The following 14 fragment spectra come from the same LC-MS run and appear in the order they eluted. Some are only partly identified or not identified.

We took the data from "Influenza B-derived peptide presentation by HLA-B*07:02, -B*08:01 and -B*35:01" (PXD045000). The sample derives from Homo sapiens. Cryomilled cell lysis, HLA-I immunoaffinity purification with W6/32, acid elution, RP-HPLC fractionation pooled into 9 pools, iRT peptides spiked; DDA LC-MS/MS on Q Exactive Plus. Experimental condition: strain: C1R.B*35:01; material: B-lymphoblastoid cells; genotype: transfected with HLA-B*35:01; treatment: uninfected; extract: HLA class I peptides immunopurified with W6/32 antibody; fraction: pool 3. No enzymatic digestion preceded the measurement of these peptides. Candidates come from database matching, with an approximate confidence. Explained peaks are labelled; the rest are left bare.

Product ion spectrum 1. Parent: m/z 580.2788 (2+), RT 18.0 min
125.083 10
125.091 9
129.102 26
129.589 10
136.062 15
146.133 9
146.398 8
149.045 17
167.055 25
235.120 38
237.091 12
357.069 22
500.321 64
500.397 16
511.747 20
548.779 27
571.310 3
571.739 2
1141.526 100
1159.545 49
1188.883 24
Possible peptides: unassigned

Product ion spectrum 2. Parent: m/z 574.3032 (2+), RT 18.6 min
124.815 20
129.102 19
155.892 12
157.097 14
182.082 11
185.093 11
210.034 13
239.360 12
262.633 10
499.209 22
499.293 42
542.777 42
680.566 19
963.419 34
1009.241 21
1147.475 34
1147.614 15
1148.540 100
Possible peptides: unassigned

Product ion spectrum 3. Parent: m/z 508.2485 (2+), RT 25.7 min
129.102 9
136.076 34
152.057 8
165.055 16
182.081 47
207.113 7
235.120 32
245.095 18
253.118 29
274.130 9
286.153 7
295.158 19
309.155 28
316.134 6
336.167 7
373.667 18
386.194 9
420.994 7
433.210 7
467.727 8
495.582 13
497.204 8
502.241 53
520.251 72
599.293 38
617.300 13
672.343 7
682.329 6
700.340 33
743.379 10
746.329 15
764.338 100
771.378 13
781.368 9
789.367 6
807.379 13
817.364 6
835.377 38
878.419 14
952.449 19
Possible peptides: no peptide assigned
Seems to contain ions of: HPTPSPM[Oxidation]AY, 2+, precursor 508.73. Ions: 182.081 y1, 235.120 b2, 253.118 y2, 336.167 b3, 497.204 y4, 520.251 b5, 617.300 b6, 764.338 b7, 835.377 b8

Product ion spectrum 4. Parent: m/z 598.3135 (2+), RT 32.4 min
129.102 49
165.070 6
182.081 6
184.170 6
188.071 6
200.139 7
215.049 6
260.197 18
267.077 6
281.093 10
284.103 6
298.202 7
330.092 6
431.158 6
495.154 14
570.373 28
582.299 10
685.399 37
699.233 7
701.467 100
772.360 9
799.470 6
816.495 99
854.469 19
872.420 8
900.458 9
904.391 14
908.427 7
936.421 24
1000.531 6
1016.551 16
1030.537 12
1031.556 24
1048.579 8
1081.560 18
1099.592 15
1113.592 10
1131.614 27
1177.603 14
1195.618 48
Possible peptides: none found

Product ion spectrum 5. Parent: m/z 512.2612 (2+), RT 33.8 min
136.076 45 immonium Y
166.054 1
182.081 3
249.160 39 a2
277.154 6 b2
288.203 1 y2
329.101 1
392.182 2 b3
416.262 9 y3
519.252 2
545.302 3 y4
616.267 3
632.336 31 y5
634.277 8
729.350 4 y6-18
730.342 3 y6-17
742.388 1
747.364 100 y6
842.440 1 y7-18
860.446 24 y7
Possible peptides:
#1 YLDSEQRL (0.99)

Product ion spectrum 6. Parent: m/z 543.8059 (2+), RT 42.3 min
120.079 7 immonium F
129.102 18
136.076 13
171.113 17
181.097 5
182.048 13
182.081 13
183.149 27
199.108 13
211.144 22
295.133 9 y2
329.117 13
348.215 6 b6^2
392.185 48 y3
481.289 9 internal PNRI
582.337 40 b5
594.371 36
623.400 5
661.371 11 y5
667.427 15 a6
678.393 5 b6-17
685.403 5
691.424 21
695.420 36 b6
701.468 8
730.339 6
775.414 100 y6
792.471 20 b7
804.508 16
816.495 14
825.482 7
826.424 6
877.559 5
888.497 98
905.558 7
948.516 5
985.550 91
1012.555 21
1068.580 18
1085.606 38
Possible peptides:
#1 LTPNRIPEF (0.80)
#2 another sequence or form (0.20)

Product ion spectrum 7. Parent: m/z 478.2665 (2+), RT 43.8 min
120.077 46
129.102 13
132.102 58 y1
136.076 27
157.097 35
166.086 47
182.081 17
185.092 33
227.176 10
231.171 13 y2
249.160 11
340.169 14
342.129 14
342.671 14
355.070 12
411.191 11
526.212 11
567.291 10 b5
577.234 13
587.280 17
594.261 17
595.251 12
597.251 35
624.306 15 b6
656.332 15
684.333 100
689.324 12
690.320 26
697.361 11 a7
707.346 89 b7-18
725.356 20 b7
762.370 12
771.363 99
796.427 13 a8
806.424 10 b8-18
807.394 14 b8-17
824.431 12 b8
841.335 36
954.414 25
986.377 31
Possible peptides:
#1 LPNQNGTVL (0.80)
#2 another sequence or form (0.20)

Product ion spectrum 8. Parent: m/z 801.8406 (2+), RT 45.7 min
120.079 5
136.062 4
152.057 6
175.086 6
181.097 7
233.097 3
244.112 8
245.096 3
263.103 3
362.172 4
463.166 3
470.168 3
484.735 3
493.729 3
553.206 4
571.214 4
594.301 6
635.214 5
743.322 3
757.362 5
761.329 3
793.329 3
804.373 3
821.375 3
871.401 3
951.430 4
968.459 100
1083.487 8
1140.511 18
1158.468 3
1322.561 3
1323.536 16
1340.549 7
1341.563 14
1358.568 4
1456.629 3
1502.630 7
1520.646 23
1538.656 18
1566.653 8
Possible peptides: unassigned

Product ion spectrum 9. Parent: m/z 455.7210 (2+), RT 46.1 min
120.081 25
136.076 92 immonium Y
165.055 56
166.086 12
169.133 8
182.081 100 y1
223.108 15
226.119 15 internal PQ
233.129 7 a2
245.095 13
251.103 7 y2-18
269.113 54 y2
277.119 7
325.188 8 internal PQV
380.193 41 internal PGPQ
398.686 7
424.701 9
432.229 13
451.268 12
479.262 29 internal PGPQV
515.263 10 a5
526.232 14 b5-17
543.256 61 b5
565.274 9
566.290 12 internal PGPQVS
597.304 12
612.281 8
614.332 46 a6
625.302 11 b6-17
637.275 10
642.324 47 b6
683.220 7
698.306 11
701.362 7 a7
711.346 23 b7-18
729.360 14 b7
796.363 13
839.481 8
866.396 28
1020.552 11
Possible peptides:
#1 YPGPQVSY (0.70)
#2 YPNPAVSY (0.05)
#3 another sequence or form (0.25)

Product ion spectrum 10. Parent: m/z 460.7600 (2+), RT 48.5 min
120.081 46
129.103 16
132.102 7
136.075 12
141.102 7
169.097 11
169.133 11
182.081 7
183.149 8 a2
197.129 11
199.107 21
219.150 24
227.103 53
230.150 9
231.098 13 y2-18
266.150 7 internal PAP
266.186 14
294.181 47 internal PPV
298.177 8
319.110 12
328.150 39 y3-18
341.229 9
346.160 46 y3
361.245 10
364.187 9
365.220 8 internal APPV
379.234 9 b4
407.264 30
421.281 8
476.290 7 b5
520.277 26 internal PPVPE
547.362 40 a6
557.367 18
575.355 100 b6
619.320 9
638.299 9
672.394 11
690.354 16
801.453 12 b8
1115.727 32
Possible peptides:
#1 IPAPPVPET (0.80)
#2 another sequence or form (0.20)

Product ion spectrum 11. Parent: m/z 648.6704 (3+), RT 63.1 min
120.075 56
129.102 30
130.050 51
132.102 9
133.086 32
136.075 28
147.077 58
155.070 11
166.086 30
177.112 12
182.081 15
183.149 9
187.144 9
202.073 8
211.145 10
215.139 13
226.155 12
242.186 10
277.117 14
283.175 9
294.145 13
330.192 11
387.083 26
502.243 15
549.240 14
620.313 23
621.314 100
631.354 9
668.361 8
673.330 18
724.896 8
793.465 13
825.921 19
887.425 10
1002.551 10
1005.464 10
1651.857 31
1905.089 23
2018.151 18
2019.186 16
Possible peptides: none found

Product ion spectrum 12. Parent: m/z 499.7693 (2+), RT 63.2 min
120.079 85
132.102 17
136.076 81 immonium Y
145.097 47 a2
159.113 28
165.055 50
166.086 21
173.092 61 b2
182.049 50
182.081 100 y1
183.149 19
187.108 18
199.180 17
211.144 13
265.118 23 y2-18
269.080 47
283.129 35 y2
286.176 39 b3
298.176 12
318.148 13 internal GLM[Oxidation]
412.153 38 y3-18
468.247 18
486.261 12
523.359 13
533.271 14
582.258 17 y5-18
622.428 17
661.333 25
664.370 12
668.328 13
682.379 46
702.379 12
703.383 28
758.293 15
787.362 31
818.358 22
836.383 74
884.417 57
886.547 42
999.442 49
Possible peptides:
#1 TALIGLM[Oxidation]TY (0.80)
#2 another sequence or form (0.20)

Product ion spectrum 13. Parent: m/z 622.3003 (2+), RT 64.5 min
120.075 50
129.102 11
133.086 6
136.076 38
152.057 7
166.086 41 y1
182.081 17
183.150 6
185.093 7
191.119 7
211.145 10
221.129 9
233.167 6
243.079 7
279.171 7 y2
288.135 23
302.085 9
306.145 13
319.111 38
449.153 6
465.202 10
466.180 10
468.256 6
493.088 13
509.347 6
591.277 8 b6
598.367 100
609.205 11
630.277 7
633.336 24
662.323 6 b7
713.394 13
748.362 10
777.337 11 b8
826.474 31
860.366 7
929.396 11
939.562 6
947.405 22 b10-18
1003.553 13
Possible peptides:
#1 FPSSATADTSIF (0.90)

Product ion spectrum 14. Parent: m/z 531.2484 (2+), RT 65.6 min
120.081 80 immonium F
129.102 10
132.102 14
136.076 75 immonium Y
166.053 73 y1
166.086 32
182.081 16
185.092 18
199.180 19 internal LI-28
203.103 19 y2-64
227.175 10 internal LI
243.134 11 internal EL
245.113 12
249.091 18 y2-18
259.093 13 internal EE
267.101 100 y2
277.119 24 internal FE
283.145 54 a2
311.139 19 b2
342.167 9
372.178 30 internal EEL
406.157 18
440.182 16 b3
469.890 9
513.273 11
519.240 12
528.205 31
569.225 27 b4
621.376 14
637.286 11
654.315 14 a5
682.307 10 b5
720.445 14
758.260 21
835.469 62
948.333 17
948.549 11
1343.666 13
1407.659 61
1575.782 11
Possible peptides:
#1 YFEELITM[Oxidation] (0.98)